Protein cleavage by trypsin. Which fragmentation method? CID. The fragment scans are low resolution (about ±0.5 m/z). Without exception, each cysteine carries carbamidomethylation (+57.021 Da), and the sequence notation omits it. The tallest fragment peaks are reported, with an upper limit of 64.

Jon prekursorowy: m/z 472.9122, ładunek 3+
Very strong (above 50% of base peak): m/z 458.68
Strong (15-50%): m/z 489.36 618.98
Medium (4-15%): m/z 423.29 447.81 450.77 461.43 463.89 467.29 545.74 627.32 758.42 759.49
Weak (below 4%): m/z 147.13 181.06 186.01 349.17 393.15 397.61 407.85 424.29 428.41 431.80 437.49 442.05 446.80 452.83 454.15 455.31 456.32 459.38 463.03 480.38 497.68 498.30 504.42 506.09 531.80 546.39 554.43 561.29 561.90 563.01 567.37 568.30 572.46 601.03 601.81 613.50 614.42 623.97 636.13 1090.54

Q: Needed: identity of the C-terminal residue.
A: K (lysine).

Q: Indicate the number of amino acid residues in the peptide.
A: 11 residues.

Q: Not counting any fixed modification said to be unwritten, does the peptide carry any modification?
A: Yes, list carbamylation on the N-terminus.

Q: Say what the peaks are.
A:
mz,ion
423.29,y3 +LYK
447.81,y7 2+
504.42,y8 2+ +I
561.29,y9 2+ +N
618.98,y10 2+ +D
181.06,b1 +[+43.0058]-H
497.68,b8 2+
554.43,b9 2+ +L
636.13,b10 2+ +Y
393.15,b3-NH3
1090.54,b9-NH3
545.74,b9-NH3 2+ or b9-H2O 2+
424.29,y3 iso1

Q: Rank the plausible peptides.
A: [+43.0058]-HDNITVRDLYK (very likely, 90%)

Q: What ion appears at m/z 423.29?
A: mz=423.29; ion=y3; description=the last 3 residues (LYK), charge 1+